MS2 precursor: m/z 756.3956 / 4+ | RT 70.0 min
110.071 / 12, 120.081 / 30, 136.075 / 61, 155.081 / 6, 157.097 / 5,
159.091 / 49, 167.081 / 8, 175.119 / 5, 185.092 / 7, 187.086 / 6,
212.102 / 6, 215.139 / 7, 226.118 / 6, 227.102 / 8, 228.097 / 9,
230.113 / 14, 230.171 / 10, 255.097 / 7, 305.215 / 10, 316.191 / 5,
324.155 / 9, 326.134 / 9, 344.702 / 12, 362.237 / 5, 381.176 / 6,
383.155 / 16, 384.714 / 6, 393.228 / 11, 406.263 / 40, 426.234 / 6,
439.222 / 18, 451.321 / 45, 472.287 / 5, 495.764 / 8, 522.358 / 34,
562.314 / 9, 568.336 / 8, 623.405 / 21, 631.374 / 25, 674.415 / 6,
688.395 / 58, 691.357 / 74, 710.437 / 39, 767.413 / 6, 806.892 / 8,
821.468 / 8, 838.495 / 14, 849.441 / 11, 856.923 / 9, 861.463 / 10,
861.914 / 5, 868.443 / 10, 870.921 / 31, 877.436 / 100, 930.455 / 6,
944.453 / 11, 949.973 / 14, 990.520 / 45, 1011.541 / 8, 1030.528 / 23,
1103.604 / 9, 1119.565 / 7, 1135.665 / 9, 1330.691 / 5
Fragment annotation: {"120.081": "imm(F)", "136.075": "imm(Y)", "305.215": "cleaved tag", "324.155": "internal-PPE", "381.176": "internal-GPPE", "406.263": "b1", "426.234": "internal-PSLQ", "451.321": "y1", "522.358": "y2", "568.336": "y8++", "623.405": "y3", "631.374": "b3", "688.395": "b4", "710.437": "y4", "821.468": "y5-NH3", "838.495": "y5", "868.443": "y13++", "949.973": "y14++", "1011.541": "b7", "1119.565": "y17++", "1135.665": "y8"}
Proposed sequence: (+304.21)-TPQGPPEIYSDTQFPSLQSTAK(+304.21) and a sodium ion in place of a proton (+21.982 Da), position not fixed by the fragments
Confidence: very likely
Taxon: Homo sapiens

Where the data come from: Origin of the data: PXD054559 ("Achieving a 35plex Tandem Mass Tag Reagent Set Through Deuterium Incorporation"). Source organism: Homo sapiens. Sample details: material: cells. Enzyme: trypsin. Fragmentation method: HCD.